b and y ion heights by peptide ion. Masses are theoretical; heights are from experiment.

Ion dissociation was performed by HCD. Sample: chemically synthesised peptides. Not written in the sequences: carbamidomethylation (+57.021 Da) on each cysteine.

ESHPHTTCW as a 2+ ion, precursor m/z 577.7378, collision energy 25
205.097	69	y(1)
217.082	3	b(2)
354.141	46	b(3)
365.128	100	y(2)
395.678	9	b(7)++
466.175	16	y(3)
469.701	50	y(7)++
475.693	72	b(8)++
513.217	22	y(8)++
567.223	10	y(4)
588.253	19	b(5)
689.300	20	b(6)
704.282	10	y(5)
790.348	37	b(7)
801.335	98	y(6)
938.394	9	y(7)
950.378	60	b(8)

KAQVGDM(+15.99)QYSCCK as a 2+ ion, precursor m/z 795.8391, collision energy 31
147.113	23	y(1)
200.139	39	b(2)
307.143	81	y(2)
328.198	43	b(3)
427.266	57	b(4)
467.174	65	y(3)
554.206	77	y(4)
599.315	71	b(6)
717.269	35	y(5)
845.328	27	y(6)
874.409	17	b(8)
992.363	48	y(7)
1037.472	19	b(9)
1124.504	16	b(10)
1164.412	100	y(9)
1263.480	52	y(10)
1284.535	15	b(11)
1444.565	21	b(12)
1462.576	35	y(12)

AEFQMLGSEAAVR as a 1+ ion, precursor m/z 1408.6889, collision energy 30
175.119	80	y(1)
345.224	14	y(3)
416.262	100	y(4)
476.214	21	b(4)
545.304	13	y(5)
607.254	28	b(5)
689.358	19	y(7)
720.339	28	b(6)
777.360	15	b(7)
802.442	13	y(8)
933.482	14	y(9)
1064.472	17	b(10)
1208.609	100	y(11)

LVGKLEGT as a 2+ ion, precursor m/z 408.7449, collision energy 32
120.066	15	y(1)
177.087	6	y(2)
213.160	19	b(2)
270.181	5	b(3)
306.130	4	y(3)
352.203	1	y(7)++
398.276	23	b(4)
419.214	11	y(4)
511.360	2	b(5)
547.309	9	y(5)
604.330	100	y(6)
640.403	1	b(6)
703.398	31	y(7)

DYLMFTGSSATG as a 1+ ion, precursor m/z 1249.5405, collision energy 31
177.087	3	y(2)
279.098	47	b(2)
392.182	100	b(3)
479.210	3	y(6)
523.222	24	b(4)
580.257	8	y(7)
670.291	10	b(5)
727.326	4	y(8)
771.338	9	b(6)
828.360	4	b(7)
915.392	3	b(8)

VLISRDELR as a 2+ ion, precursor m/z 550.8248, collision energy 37
175.119	69	y(1)
213.160	49	b(2)
288.203	100	y(2)
326.244	3	b(3)
344.690	2	y(5)++
388.206	4	y(6)++
417.246	34	y(3)
444.749	8	y(7)++
501.291	10	y(8)++
532.273	12	y(4)
569.377	7	b(5)
684.404	31	b(6)
775.406	2	y(6)
813.446	45	b(7)
888.490	2	y(7)
926.531	8	b(8)

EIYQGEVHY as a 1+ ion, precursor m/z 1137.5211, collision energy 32
243.134	12	b(2)
319.140	100	y(2)
406.197	6	b(3)
418.208	25	y(3)
547.251	4	y(4)
591.277	9	b(5)
604.273	22	y(5)
720.320	18	b(6)
732.331	6	y(6)
819.388	9	b(7)
895.394	13	y(7)
956.447	14	b(8)

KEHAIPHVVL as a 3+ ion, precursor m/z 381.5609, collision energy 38
132.102	90	y(1)
198.106	11	b(3)++
231.170	32	y(2)
233.624	6	b(4)++
258.145	21	b(2)
290.166	10	b(5)++
338.692	20	b(6)++
395.204	65	b(3)
407.222	57	b(7)++
466.241	59	b(4)
467.298	6	y(4)
579.325	100	b(5)
676.378	24	b(6)
813.437	18	b(7)

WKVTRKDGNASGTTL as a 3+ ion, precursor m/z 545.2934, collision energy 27
132.102	83	y(1)
233.150	68	y(2)
315.182	10	b(2)
334.197	2	y(3)
414.250	6	b(3)
457.764	2	b(7)++
478.251	1	y(5)
543.296	2	b(9)++
578.815	5	b(10)++
622.331	9	b(11)++
650.841	21	b(12)++
660.349	9	y(13)++
701.365	85	b(13)++
724.397	4	y(14)++
751.889	100	b(14)++

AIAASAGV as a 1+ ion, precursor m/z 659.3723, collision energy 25
256.166	28	b(3)
327.203	59	b(4)
333.177	46	y(4)
404.214	48	y(5)
414.235	40	b(5)
475.251	19	y(6)
485.272	78	b(6)
542.293	100	b(7)

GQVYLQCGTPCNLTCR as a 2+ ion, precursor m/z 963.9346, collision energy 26
175.119	3	y(1)
186.087	19	b(2)
285.156	27	b(3)
335.150	7	y(2)
436.197	17	y(3)
448.219	12	b(4)
549.281	6	y(4)
561.303	16	b(5)
663.324	4	y(5)
683.787	6	y(11)++
689.362	10	b(6)
740.329	6	y(12)++
821.860	10	y(13)++
823.355	3	y(6)
849.392	7	b(7)
871.395	4	y(14)++
906.414	4	b(8)
920.408	100	y(7)
1007.461	19	b(9)
1021.455	10	y(8)
1078.477	37	y(9)
1238.507	44	y(10)
1366.566	31	y(11)
1479.650	14	y(12)
1642.714	4	y(13)